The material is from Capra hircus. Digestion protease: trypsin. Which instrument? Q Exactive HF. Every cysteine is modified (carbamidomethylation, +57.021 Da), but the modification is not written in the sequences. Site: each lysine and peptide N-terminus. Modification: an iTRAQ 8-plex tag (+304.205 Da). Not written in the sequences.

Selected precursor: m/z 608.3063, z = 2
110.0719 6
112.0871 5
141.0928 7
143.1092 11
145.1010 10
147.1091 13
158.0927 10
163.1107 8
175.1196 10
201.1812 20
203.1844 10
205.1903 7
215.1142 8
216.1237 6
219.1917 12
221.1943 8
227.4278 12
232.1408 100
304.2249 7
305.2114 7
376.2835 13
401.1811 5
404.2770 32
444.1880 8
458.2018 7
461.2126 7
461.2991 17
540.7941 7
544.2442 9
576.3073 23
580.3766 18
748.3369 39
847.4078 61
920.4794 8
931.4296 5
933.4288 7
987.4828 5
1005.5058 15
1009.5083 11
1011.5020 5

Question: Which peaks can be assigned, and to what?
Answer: y1 at 175.12; y2 at 232.14; y4 at 461.21; b1 at 404.28; b2 at 461.30; y1-NH3 at 158.09; y2-NH3 at 215.11; y4-NH3 at 444.19; y5-CH4SO at 544.24; y7-CH4SO at 748.34; b6-CH4SO at 920.48; a1 at 376.28; a3 at 580.38; precursor-CH4SO 2+ at 576.31; imm. R-NH3 at 112.09; cleaved tag at 305.21

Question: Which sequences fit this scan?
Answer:
1. VGFM(ox)NDGR (confidence 0.99)

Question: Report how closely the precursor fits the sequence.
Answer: The theoretical value, m/z 608.3083, yields a relative error of -3.3 ppm.